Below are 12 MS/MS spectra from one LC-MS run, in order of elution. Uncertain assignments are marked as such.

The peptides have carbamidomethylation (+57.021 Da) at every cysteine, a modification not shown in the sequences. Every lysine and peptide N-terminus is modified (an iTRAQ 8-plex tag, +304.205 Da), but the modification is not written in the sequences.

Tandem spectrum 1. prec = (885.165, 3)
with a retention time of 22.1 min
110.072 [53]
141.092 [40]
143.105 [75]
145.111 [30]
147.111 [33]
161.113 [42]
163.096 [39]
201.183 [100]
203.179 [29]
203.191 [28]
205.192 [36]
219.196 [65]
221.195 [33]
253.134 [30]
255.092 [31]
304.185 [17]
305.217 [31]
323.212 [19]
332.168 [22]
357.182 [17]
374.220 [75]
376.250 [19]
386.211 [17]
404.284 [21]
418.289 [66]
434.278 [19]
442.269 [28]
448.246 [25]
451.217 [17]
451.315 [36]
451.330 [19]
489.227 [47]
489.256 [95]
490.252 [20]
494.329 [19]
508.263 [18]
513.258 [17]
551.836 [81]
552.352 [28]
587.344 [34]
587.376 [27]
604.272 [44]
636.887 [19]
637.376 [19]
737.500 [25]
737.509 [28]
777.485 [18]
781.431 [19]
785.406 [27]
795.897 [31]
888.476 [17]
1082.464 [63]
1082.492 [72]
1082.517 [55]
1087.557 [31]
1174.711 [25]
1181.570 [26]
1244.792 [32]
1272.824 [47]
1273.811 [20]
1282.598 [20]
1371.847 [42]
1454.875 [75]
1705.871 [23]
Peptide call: KIHDAVVTVPAYFN[Deamidated]DAQR, probability 80%; else another sequence or form, probability 20%
Measured neutral mass: 2652.473 Da
Peak assignments:
y3: 374.22
y5: 604.27
y9: 1082.49
y10: 1181.57
y11: 1282.60
b1: 737.51
b3^2+: 494.33
b4^2+: 551.84
b6^2+: 636.89
b7: 1371.85
y3-NH3: 357.18
b8-H2O: 1454.88
b9-H2O^2+: 777.49
imm(H): 110.07

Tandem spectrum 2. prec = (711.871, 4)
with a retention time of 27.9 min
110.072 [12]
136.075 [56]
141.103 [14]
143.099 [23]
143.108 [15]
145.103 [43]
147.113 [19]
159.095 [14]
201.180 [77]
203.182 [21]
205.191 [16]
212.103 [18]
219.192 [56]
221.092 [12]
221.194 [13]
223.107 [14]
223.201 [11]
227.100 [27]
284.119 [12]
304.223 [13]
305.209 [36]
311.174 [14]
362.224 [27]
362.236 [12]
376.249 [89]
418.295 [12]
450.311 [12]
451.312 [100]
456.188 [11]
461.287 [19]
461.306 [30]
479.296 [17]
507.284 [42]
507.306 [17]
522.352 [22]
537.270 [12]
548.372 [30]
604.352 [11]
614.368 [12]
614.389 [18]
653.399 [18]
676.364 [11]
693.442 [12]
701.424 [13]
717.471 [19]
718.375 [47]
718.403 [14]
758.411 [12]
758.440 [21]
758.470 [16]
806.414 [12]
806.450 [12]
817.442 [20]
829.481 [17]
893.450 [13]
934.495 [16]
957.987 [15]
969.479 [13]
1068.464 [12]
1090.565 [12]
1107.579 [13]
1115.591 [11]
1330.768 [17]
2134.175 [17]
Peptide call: AMPNVLMLRPADGN[Deamidated]ETAGSYK, probability 75%; else AMPNVLMLRPADGNETAGSYK isolated at M+1, probability 15%
The 1 Da shift has two readings: isotope or deamidation.
Measured neutral mass: 2843.455 Da
Peak assignments under the best match:
y1: 451.31
y2: 614.39
y3: 701.42
y4: 758.44
y5: 829.48
b1: 376.25
b2: 507.28
b3: 604.35
b4: 718.38
b5: 817.44
b9: 1330.77
b15^2+: 957.99
a2: 479.30
PNV internal: 311.17
imm(Y): 136.08

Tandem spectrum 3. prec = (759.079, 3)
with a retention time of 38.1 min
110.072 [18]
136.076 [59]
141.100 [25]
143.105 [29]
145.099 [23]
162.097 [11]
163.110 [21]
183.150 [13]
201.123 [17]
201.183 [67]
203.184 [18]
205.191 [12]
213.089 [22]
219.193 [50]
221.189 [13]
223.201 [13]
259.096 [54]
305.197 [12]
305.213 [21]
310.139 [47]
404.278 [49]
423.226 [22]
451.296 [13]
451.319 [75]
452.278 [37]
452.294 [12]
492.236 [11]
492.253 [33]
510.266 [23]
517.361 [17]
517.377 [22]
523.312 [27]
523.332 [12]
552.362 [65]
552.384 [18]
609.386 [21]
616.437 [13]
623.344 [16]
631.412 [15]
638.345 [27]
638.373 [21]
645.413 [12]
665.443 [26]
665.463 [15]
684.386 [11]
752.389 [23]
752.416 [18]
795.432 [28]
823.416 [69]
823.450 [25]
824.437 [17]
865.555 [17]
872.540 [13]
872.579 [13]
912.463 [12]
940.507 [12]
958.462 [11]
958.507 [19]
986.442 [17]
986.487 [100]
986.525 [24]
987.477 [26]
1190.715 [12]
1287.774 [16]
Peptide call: VLNQLLTEM[Oxidation]DGMSAK isolated at M+1, probability 40%; else VLNQLLTEMDGM[Oxidation]SAK isolated at M+1, probability 5%; else another sequence or form, probability 55%
The site of the modification is ambiguous.
Measured neutral mass: 2274.215 Da (M+1 peak)
Peak assignments under the best match:
y1: 451.32
y3: 609.39
y3^2+: 305.20
y6: 912.46
b1: 404.28
b2: 517.36
b3: 631.41
b5: 872.54
tag ion: 305.21

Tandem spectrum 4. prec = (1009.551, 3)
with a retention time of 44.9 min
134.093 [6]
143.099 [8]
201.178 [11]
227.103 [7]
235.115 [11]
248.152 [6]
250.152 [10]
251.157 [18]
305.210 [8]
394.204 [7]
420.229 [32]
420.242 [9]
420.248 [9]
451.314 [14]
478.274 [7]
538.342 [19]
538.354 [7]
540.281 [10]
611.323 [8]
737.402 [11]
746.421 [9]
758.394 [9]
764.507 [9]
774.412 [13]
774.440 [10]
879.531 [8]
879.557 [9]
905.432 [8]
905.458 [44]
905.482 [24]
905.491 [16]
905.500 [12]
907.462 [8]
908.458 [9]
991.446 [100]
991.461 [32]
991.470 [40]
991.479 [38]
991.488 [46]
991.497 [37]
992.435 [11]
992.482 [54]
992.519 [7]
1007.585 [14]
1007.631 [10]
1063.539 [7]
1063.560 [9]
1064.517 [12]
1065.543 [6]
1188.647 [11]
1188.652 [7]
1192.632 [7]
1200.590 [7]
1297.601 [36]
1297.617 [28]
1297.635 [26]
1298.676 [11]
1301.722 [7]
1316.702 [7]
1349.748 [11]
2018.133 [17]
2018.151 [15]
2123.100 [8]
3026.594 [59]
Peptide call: N[Deamidated]GPSLMPGGSLQAYNNIQDILSK, probability 80%; else another sequence or form, probability 20%
Measured neutral mass: 3025.631 Da
Peak assignments:
y1: 451.31
y2: 538.35
y4: 764.51
y5: 879.56
y6: 1007.59
b1: 420.24
b5: 774.44
b6: 905.46
b11: 1316.70
b11-H2O: 1298.68

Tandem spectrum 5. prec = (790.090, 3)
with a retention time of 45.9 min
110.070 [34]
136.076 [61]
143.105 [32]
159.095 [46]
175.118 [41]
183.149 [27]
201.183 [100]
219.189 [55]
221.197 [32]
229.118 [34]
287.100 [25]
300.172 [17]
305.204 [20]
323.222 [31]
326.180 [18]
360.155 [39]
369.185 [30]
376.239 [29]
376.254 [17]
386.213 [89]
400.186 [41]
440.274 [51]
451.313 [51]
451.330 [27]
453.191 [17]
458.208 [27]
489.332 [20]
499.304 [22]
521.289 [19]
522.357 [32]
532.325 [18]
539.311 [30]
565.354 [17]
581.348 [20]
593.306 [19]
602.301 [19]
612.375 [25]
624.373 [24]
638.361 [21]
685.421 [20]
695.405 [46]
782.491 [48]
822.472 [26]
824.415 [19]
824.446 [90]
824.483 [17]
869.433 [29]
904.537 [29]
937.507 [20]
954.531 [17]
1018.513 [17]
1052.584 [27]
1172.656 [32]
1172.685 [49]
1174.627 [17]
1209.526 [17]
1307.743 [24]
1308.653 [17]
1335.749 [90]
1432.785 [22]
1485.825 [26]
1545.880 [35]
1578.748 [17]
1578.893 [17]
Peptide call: ATFAEIDAANYDGLLLPGGR, probability 99%
Mods: only the fixed ones | Measured neutral mass: 2367.248 Da | Order taken from the database: T2-F3, I6-A9, Y11-D12, G13-L14, P17-G19
Peak assignments:
y1: 175.12
y4: 386.21
y5: 499.30
y6: 612.38
y8: 782.49
y11: 1174.63
b1: 376.25
b3: 624.37
b4: 695.41
b5: 824.45
b10: 1308.65
y4-NH3: 369.19
imm(Y): 136.08

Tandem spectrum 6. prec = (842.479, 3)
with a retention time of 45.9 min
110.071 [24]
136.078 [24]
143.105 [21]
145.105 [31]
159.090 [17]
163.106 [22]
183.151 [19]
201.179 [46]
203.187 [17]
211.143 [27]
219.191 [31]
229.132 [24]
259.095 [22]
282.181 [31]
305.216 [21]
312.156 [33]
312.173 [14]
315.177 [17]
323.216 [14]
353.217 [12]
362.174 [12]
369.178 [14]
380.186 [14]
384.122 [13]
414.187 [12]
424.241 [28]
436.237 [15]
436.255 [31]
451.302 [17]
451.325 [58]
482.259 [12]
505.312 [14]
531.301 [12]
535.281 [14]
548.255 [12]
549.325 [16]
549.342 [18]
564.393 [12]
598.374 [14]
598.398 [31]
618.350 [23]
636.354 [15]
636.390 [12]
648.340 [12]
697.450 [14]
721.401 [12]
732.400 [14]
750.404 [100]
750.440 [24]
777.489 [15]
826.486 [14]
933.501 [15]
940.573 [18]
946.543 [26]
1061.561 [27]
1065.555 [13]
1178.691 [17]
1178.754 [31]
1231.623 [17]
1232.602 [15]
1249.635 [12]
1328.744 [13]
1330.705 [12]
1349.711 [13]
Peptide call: MISNPVNSTVPIAAEVFK, probability 99%
Mods: only the fixed ones | Measured neutral mass: 2524.415 Da | Order taken from the database: S3-N4, P5-V6, N7-V10, P11-A14
Peak assignments:
y1: 451.33
y2: 598.40
y3: 697.45
y4: 826.49
y8: 1178.69
b1: 436.26
b2: 549.34
b4: 750.40
b6: 946.54
b3-H2O: 618.35
b4-H2O: 732.40
b9-NH3: 1231.62
b10-NH3: 1330.71
PIA internal: 282.18
PIAA internal: 353.22
tag ion: 305.22

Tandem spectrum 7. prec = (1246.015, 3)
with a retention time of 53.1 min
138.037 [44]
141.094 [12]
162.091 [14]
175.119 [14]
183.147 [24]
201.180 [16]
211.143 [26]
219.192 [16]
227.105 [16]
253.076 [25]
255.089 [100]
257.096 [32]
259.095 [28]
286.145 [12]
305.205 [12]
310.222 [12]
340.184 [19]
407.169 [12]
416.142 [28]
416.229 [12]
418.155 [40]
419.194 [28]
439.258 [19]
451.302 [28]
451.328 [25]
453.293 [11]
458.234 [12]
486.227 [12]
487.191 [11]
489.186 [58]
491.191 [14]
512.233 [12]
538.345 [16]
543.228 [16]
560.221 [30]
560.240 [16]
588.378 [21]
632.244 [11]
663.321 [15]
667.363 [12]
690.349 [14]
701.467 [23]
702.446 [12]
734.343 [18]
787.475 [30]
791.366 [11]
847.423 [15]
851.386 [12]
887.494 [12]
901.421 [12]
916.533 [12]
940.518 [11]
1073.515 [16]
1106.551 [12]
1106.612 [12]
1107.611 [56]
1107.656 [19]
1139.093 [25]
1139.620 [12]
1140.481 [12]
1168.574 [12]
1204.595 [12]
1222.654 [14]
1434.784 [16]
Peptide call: YAAICQEN[Deamidated]GLVPIVEPEILVDGPHDIHK, probability 40%; else YAAICQENGLVPIVEPEILVDGPHDIHK isolated at M+1, probability 35%; else another sequence or form, probability 25%
The 1 Da shift has two readings: isotope or deamidation.
Measured neutral mass: 3735.023 Da
Peak assignments under the best match:
y2: 588.38
y3: 701.47
y7: 1107.61
y8: 1222.65
y10: 1434.78
y13^2+: 887.49
y17^2+: 1106.61

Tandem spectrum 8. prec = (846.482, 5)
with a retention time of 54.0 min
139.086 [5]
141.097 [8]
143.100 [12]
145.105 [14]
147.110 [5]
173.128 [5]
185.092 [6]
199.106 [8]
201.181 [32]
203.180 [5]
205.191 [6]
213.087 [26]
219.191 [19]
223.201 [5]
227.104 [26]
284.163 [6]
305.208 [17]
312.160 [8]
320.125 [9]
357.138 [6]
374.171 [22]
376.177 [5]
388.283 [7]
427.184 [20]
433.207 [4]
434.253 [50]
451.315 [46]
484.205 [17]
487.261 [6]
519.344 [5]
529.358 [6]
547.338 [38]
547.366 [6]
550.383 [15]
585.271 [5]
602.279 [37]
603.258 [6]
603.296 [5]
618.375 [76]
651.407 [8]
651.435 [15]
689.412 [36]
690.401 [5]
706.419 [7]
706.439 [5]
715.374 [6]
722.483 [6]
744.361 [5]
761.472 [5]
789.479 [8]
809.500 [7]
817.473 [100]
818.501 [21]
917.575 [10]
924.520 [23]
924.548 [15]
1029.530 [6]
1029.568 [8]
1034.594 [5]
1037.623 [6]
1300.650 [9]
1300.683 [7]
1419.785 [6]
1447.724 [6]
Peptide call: ELAAQPDVDGFLVGGASLKPEFIDIIN[Deamidated]SATVK, probability 85%; else another sequence or form, probability 15%
Mods: deamidation on N27 | Measured neutral mass: 4227.374 Da | Order taken from the database: P6-D7, V8-G10, L12-I25
Peak assignments:
y1: 451.32
y2: 550.38
y3: 651.44
y4: 722.48
y5: 809.50
y6: 924.52
y7: 1037.62
b1: 434.25
b2: 547.34
b3: 618.38
b4: 689.41
b5: 817.47
b7: 1029.57
b10: 1300.68
b11: 1447.72
a2: 519.34
a5: 789.48
PD-CO internal: 185.09
PE-CO internal: 199.11
PD internal: 213.09
PE internal: 227.10
DGF internal: 320.13
PEF internal: 374.17
PDVD internal: 427.18
DGFL internal: 433.21
PDVDG internal: 484.21
PEFID internal: 602.28

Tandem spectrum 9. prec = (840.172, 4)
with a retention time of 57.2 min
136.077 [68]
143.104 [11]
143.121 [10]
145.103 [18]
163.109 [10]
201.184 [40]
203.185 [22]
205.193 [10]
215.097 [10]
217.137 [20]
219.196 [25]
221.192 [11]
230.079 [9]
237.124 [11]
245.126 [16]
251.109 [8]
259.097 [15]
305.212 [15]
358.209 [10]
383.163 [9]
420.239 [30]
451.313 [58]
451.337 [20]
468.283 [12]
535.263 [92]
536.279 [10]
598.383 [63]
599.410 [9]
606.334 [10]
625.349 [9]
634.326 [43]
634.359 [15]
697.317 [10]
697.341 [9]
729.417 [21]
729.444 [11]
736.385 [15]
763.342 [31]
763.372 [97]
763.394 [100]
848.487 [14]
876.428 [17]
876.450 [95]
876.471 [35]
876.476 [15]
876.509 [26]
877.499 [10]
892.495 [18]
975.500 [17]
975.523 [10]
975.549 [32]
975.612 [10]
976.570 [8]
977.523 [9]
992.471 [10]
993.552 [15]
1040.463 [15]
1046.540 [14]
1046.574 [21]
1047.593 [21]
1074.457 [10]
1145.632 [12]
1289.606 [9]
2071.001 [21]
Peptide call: DDVELVAVNDPFITTDYMTYMFK and a sodium ion in place of a proton (+21.982 Da), position not fixed by the fragments, probability 90%
Measured neutral mass: 3356.659 Da
Peak assignments:
y1: 451.31
y2: 598.38
y3: 729.42
y4: 892.50
y5: 993.55
y9^2+: 763.34
y13^2+: 992.47
b1: 420.24
b2: 535.26
b3: 634.33
b4: 763.37
b5: 876.47
b6: 975.52
b7: 1046.57
b8: 1145.63
b16: 2071.00
y19-NH3^2+: 1289.61
a3: 606.33
PF internal: 245.13
PFI internal: 358.21
PFITTD[Cation:Na] internal: 697.32
imm(Y): 136.08
tag ion: 305.21

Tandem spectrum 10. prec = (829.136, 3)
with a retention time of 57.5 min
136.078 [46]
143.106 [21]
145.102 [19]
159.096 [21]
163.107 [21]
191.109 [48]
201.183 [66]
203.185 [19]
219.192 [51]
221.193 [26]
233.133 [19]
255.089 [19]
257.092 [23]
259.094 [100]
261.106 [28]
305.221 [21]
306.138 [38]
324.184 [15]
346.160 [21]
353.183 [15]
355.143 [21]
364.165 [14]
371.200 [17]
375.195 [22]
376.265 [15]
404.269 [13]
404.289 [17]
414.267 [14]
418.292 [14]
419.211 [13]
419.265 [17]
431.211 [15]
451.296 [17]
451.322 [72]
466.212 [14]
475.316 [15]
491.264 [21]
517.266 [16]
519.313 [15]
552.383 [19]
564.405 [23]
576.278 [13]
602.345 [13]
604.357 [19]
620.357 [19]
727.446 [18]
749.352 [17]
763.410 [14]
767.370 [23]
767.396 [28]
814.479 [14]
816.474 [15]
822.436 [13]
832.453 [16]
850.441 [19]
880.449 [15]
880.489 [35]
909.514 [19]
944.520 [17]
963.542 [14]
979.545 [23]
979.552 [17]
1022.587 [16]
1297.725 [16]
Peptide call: VDTM[Oxidation]IVQAIGLLDDLDK isolated at M+2, probability 65%; else another sequence or form, probability 35%
Measured neutral mass: 2484.386 Da (M+2 peak)
Peak assignments:
y1: 451.32
y6: 1022.59
b1: 404.29
b2: 519.31
b3: 620.36
b4: 767.40
b5: 880.49
b6: 979.55
b3-H2O: 602.35

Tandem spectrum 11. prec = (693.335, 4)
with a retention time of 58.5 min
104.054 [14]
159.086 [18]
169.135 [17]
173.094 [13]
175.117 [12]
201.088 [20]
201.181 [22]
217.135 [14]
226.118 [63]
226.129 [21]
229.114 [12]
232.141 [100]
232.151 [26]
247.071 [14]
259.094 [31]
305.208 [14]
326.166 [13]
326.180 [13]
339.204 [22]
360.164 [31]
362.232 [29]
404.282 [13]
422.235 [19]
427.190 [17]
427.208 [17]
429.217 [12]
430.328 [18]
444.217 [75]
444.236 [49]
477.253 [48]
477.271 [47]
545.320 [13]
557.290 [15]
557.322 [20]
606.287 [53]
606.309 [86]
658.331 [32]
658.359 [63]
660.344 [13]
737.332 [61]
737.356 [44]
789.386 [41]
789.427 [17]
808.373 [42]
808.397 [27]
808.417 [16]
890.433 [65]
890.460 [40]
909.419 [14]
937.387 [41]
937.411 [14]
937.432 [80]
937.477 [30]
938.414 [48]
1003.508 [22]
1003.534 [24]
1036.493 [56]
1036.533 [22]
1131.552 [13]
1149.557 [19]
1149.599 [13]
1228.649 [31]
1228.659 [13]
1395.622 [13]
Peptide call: GN[Deamidated]EMAEVLMDFPQLTMTLPDGR, probability 99%
Mods: deamidation on N2 | Measured neutral mass: 2769.311 Da | Order taken from the database: M9-D10, P12-Q13, T17-L18, P19-D20
Peak assignments:
y1: 175.12
y2: 232.14
y4: 444.22
y6: 658.36
y7: 789.39
y8: 890.43
y9: 1003.53
y11: 1228.65
b1: 362.23
b2: 477.25
b3: 606.31
b4: 737.36
b5: 808.37
b6: 937.43
b7: 1036.49
b8: 1149.56
b10: 1395.62
y4-NH3: 427.19
y10-H2O^2+: 557.29
b8-H2O: 1131.55
a6: 909.42
AE internal: 201.09
PQ internal: 226.12
MD internal: 247.07
imm(M): 104.05
tag ion: 305.21

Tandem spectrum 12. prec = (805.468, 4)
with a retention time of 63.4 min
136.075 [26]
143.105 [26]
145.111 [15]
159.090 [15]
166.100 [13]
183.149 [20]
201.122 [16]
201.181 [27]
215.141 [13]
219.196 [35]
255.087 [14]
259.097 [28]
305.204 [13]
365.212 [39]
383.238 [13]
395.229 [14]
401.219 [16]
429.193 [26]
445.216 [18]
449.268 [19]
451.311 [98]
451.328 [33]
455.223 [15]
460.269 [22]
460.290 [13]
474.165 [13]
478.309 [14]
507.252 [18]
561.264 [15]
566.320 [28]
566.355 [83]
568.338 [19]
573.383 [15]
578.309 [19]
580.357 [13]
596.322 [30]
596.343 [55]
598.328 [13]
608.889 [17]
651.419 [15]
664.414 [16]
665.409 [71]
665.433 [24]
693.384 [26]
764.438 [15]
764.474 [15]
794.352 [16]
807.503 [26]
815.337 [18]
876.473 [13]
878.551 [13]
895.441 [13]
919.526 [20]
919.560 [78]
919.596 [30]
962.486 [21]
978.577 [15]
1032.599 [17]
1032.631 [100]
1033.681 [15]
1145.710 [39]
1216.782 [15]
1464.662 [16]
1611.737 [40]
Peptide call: SGFPILIIAEDIEQEPLATLVVN[Deamidated]K, probability 90%
Mods: deamidation on N23 | Measured neutral mass: 3217.843 Da | Order taken from the database: S1-G2, E10-L20
Peak assignments:
y1: 451.31
y2: 566.36
y3: 665.41
y4: 764.47
b2: 449.27
b3: 596.34
b4: 693.38
b6: 919.56
b7: 1032.63
b8: 1145.71
b9: 1216.78
a3: 568.34
IAED internal: 429.19

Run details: This sample is of Arachis hypogaea origin. The sample: run type: fraction series; material: shell; extract: high-pH reversed-phase peptide fraction; itraq channels: mixed treatment conditions. Enzyme: trypsin. Acquisition instrument: TripleTOF 5600.